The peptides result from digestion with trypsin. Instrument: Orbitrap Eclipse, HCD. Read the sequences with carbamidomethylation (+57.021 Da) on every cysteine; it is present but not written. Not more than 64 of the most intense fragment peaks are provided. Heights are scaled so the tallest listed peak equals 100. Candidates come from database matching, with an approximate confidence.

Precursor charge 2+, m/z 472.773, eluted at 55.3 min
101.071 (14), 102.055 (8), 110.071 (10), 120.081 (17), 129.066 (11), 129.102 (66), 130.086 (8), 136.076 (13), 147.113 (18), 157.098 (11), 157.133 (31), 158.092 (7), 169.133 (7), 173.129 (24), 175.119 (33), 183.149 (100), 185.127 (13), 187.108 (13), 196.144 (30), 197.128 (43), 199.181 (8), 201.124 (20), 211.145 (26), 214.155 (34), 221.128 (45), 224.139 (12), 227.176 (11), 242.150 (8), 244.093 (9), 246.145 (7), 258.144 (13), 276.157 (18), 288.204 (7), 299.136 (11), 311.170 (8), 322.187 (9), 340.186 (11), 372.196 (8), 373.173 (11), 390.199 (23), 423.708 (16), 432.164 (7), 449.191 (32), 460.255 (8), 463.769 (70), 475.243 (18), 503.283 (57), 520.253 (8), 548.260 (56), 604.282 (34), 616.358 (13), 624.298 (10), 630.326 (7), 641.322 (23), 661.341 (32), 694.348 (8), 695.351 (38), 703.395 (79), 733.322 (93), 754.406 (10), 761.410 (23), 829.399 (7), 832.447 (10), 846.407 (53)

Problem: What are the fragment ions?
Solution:
y1 147.113
y2 276.157
y3 390.199
y4 503.283
y6 703.395
b2 242.150
y1-H2O 129.102
y1-NH3 130.086
y2-H2O 258.144
y3-NH3 373.173
b2-H2O 224.139
b3-H2O 311.170
a1 101.071
a2 214.155
precursor-H2O 2+ 463.769
immonium E 102.055

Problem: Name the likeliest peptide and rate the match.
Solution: QISLLNEK [99%]